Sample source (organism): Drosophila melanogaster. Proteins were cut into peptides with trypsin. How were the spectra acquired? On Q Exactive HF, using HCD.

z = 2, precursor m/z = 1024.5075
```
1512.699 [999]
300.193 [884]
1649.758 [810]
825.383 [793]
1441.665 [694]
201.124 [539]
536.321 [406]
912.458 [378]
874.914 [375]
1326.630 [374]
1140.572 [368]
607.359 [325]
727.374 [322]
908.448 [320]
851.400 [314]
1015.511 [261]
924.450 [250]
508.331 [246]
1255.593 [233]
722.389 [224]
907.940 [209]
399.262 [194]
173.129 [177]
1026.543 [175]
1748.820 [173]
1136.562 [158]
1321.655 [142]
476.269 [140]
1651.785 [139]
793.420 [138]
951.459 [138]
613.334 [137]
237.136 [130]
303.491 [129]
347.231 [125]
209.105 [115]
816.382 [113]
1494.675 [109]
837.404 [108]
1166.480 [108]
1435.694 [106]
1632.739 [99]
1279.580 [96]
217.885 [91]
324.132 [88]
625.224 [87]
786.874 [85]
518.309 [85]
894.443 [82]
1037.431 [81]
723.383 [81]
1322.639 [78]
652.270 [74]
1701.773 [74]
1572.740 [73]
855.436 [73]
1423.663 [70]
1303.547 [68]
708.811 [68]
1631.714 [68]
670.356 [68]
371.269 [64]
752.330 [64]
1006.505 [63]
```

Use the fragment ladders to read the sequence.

Neutral precursor mass: 2047.000 Da, from m/z 1024.5075 at charge 2+.

y ladder, starting at 19.018 for water plus a proton, read from the C-terminus:
y 347.231: +328.213 = a stretch of undetermined residues
y 476.269: +129.038 = E
y 613.334: +137.065 = H
y 670.356: +57.022 = G
y 727.374: +57.018 = G
y 855.436: +128.062 = Q
y 912.458: +57.022 = G
y 1140.572: +228.114 = tentatively D + L/I, or E + V, order unknown
y 1255.593: +115.021 = D
y 1326.630: +71.037 = A
y 1441.665: +115.035 = D
y 1512.699: +71.034 = A
y 1649.758: +137.059 = H
y 1748.820: +99.062 = V
From the final y ion to the whole peptide (MH+): 299.19 = a stretch of undetermined residues

b series, N-terminal end first, starting from the mass of a proton (1.007):
b2 201.124: +200.117 = tentatively L/I + S, or T + V, order unknown
b3 300.193: +99.069 = V
b4 399.262: +99.069 = V
b5 536.321: +137.059 = H
b6 607.359: +71.038 = A
b7 722.389: +115.030 = D
b8 793.420: +71.031 = A
b9 908.448: +115.028 = D
b11 1136.562: +228.114 = tentatively D + L/I, or E + V, order unknown
b13 1321.655: +185.093 = tentatively A + N, or G + Q, order unknown
b 1435.694: +114.039 = maybe N, or G + G
b 1572.740: +137.046 = H
b 1701.773: +129.033 = E
Last b ion to whole peptide (MH+, less water): 328.22 = a stretch of undetermined residues

Partial sequence: <gap 200.117>VVHADAD<gap 228.114>GQGGHE<gap 328.213>.

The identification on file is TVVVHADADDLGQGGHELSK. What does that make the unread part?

TV accounts for the 200.117 gap (calc. 200.116).
DL accounts for the 228.114 gap (calc. 228.111).
LSK accounts for the 328.213 gap (calc. 328.211).
Its calculated mass is 2046.997 Da, and the precursor gives 2047.000.

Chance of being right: 0.99
Interpreted peaks: y15 1512.70 | b3 300.19 | y16 1649.76 | y16++ 825.38 | y14 1441.67 | b2 201.12 | b5 536.32 | y9 912.46 | y17++ 874.91 | y13 1326.63 | y11 1140.57 | b6 607.36 | y7 727.37 | b9 908.45 | b17++ 851.40 | p-H2O++ 1015.51 | y18++ 924.45 | y12 1255.59 | b7 722.39 | b18++ 907.94 | b4 399.26 | a2 173.13 | y17 1748.82 | b11 1136.56 | b13 1321.66 | y4 476.27 | b8 793.42 | b19++ 951.46 | y5 613.33 | VH internal 237.14 | y3 347.23 | HA internal 209.11 | y16-H2O++ 816.38 | y15-H2O 1494.68 | b15 1435.69 | y16-NH3 1632.74 | HAD internal 324.13 | b16++ 786.87 | b5-H2O 518.31 | y9-H2O 894.44 | b17 1701.77 | b16 1572.74 | y8 855.44 | y14-H2O 1423.66 | y6 670.36 | a4 371.27